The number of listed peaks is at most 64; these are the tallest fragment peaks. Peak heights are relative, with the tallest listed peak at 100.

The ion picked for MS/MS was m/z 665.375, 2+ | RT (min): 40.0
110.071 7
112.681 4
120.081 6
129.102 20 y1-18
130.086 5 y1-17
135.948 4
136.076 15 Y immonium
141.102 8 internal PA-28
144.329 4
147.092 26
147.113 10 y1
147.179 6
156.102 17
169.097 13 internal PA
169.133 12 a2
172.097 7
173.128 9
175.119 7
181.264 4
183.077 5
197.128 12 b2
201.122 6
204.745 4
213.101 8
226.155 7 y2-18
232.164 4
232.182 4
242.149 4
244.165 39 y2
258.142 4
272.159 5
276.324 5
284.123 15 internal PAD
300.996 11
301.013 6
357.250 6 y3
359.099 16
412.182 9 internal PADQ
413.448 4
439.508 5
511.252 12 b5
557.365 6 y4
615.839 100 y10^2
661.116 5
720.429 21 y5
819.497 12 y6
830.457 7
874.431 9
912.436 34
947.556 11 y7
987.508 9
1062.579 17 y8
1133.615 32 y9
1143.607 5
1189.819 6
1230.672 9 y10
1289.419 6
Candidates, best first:
1) VPADQVYK(lac)LPK 0.90
Modified residues: lactylation on K8 | Molecular formula: C62H100N14O18 | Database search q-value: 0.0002 | Neutral mass: 1328.735 Da | Residues whose order the peaks leave open: none

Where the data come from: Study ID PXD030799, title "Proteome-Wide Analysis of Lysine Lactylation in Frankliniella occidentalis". Sample from Frankliniella sp. BIOUG14947-G11. Experimental condition: material: whole insect; extract: anti-lactyllysine immunoaffinity enrichment. Digestion: trypsin. Instrument = Q Exactive HF; fragmentation = HCD.